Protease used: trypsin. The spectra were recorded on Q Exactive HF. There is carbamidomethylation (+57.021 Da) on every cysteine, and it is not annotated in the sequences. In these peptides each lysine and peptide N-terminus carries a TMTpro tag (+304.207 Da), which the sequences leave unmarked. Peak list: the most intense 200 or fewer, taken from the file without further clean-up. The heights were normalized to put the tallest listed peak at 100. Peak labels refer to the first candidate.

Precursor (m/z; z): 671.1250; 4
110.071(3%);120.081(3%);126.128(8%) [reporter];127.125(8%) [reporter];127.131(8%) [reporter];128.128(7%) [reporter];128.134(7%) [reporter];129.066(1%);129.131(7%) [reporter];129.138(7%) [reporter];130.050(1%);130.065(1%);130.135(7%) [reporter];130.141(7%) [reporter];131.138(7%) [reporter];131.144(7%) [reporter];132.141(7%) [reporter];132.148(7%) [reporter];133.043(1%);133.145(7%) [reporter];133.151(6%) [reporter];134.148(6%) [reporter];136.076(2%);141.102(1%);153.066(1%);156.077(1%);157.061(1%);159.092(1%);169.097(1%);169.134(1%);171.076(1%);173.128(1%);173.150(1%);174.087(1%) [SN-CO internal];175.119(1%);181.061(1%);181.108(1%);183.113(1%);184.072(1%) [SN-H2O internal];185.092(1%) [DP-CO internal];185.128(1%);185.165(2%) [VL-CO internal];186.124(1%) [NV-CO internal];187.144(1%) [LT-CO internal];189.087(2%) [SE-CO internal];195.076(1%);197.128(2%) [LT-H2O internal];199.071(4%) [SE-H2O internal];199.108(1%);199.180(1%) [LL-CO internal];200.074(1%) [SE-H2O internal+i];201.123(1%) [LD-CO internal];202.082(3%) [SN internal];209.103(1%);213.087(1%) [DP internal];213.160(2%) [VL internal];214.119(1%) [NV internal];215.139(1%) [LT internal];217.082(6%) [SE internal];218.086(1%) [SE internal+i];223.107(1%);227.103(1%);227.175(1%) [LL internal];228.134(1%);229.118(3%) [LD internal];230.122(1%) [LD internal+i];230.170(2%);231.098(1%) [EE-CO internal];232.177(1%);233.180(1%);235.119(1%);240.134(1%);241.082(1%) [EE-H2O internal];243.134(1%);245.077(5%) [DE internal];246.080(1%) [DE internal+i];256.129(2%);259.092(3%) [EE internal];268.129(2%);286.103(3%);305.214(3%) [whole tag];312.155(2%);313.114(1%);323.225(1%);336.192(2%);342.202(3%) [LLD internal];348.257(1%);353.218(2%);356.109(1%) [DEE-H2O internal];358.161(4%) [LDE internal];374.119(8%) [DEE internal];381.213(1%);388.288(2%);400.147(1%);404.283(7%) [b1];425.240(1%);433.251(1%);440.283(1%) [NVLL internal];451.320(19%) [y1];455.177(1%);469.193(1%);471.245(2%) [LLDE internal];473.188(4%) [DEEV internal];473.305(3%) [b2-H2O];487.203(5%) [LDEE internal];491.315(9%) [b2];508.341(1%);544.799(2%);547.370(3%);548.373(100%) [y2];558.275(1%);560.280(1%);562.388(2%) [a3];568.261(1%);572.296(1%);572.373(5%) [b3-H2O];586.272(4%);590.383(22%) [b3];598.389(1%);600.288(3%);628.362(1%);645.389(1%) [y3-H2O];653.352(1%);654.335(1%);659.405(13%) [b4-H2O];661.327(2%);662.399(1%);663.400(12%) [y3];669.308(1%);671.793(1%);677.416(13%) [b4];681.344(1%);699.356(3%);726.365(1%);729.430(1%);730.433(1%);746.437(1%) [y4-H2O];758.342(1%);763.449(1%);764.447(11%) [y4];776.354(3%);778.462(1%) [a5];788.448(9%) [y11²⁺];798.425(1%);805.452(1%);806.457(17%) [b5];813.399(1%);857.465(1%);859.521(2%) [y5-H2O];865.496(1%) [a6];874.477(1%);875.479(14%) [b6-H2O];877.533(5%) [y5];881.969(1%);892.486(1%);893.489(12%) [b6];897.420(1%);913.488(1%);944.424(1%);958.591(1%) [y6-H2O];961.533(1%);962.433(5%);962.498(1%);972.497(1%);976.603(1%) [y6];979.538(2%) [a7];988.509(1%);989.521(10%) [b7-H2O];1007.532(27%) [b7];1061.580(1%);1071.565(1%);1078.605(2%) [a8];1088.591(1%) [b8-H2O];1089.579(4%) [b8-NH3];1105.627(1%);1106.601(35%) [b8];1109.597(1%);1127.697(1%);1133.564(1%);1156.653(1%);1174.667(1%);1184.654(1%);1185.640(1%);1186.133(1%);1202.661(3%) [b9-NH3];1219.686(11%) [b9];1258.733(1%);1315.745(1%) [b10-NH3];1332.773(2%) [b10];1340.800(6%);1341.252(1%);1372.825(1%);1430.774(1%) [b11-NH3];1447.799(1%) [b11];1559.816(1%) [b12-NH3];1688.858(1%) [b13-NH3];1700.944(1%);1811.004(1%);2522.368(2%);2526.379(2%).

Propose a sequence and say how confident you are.
VSVSESNVLLDEEVLTDPK, 99%